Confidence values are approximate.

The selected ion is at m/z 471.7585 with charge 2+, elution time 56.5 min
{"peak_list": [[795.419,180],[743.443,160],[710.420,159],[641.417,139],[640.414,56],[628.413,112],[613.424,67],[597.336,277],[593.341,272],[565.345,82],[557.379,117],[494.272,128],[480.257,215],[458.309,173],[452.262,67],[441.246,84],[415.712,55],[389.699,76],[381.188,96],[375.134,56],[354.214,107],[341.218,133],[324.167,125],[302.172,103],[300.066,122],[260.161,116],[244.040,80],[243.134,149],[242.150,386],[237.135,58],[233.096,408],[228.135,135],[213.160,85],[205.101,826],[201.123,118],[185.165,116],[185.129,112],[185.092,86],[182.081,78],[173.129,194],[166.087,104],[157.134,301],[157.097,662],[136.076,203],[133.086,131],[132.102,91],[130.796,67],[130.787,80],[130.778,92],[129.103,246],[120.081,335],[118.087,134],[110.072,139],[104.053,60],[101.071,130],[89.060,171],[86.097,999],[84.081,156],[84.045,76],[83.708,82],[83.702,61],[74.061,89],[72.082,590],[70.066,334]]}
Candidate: TMLGVSHVV
Probability: 0.99
Modifications: none; Elemental formula: C41H71N11O12S; Precursor error: +2.1 ppm; Backbone bonds with an ion: 5 of 8
Assigned peaks: 72.082 = immonium V, 74.061 = a1, 86.097 = immonium L/I, 104.053 = immonium M, 110.072 = immonium H, 118.087 = y1, 205.101 = a2, 233.096 = b2, 324.167 = VSH internal, 354.214 = y3, 381.188 = GVSH internal, 441.246 = y4, 597.336 = y6, 710.420 = y7
Probable second peptide in the scan: VTDAVALRV (2+, m/z 472.28): 201.123 = b2, 458.309 = y4, 557.379 = y5, 628.413 = y6, 743.443 = y7

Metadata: Organism: Homo sapiens. These are peptides measured without any protease digest. The peptides were measured on Q Exactive HF.